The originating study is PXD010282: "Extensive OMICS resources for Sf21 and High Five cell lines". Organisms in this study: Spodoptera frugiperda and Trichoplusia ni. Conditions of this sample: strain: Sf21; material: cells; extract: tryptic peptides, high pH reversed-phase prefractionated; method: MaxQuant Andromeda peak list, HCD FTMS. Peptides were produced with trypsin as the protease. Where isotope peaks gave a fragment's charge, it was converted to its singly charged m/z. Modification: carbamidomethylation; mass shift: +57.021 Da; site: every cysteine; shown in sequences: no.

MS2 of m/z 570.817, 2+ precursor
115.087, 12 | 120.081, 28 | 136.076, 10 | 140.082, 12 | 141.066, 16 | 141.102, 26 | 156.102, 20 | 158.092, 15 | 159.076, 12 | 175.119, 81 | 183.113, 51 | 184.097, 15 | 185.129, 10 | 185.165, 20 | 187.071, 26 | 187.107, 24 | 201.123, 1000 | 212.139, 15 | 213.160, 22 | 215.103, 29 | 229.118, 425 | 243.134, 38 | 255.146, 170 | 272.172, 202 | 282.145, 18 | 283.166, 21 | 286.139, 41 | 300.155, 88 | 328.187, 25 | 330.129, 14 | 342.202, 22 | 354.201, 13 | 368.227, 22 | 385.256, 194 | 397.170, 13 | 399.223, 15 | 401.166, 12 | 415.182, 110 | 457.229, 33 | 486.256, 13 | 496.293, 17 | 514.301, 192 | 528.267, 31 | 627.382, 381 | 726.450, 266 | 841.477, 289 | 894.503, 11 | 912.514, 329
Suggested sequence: DLADVLEIPR
Conf.: 0.99
Modifications: none | Theoretical neutral mass: 1139.6186 Da | Intensity explained: 93% | Cleavages seen: 8 of 9 | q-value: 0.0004 | Order not fixed by the main ion series: D1-L2
Fragment assignments:
201.12: a2
229.12: b2
627.38: y5
912.51: y8
841.48: y7
726.45: y6
272.17: y2
385.26: y3
514.30: y4
255.15: y2-NH3
415.18: b4
300.16: b3
175.12: y1
286.14: int ADV
243.13: int LE
457.23: int DVLE
215.10: int DV
187.07: int AD
328.19: int DVL
187.11: int DV-CO
368.23: y3-NH3
342.20: int VLE
213.16: int VL
185.17: int VL-CO
282.15: b3-H2O
399.22: int LADV
158.09: y1-NH3
397.17: b4-H2O
159.08: int AD-CO
894.50: y8-H2O
185.13: int LA